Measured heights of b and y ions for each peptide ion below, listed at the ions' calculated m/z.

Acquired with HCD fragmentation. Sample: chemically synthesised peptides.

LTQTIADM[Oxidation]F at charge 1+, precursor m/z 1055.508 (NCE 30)
215.139 28 b2
313.122 40 y2
343.198 38 b3
428.149 24 y3
444.245 100 b4
499.186 21 y4
557.329 17 b5
612.270 28 y5
628.366 7 b6
713.317 12 y6
743.393 9 b7
841.376 3 y7

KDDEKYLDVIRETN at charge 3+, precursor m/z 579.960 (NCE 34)
133.061 39 y1
234.108 7 y2
244.129 11 b2
359.156 21 b3
390.182 14 b6 2+
446.724 14 b7 2+
488.199 20 b4
504.238 20 b8 2+
519.252 38 y4
553.772 4 b9 2+
616.294 38 b5
625.841 8 y10 2+
632.336 75 y5
688.364 1 b11 2+
690.362 4 y11 2+
731.405 61 y6
747.875 4 y12 2+
752.886 3 b12 2+
779.357 13 b6
803.410 4 b13 2+
805.389 17 y13 2+
846.432 100 y7
892.441 4 b7
959.516 39 y8
1007.468 4 b8
1106.536 4 b9
1122.579 18 y9

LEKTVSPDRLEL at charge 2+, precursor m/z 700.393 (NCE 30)
132.102 4 y1
243.134 27 b2
371.229 20 b3
472.277 34 b4
513.783 7 b9 2+
530.330 11 y4
571.345 21 b5
579.330 82 y10 2+
634.846 21 b11 2+
643.851 21 y11 2+
645.357 2 y5
658.377 11 b6
742.409 54 y6
829.441 100 y7
870.457 4 b8
928.510 64 y8
1026.558 4 b9
1029.557 84 y9
1157.652 14 y10

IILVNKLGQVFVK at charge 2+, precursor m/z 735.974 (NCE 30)
147.113 22 y1
227.175 100 b2
246.181 11 y2
340.259 60 b3
393.250 24 y3
439.328 9 b4
492.318 10 y4
516.814 34 y9 2+
566.348 42 y10 2+
622.890 62 y11 2+
677.398 62 y6
679.432 19 y12 2+
681.466 16 b6
790.482 73 y7
794.550 4 b7
1032.620 90 y9
1078.698 5 b10
1131.688 51 y10
1244.772 55 y11

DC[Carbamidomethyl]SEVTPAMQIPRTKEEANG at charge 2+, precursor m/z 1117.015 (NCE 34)
190.082 4 y2
276.065 100 b2
363.097 32 b3
492.139 45 b4
591.208 9 b5
647.299 2 y6
692.256 7 b6
771.391 4 y14 2+
821.914 3 y15 2+
904.448 4 y8
1001.501 54 y9
1114.585 13 y10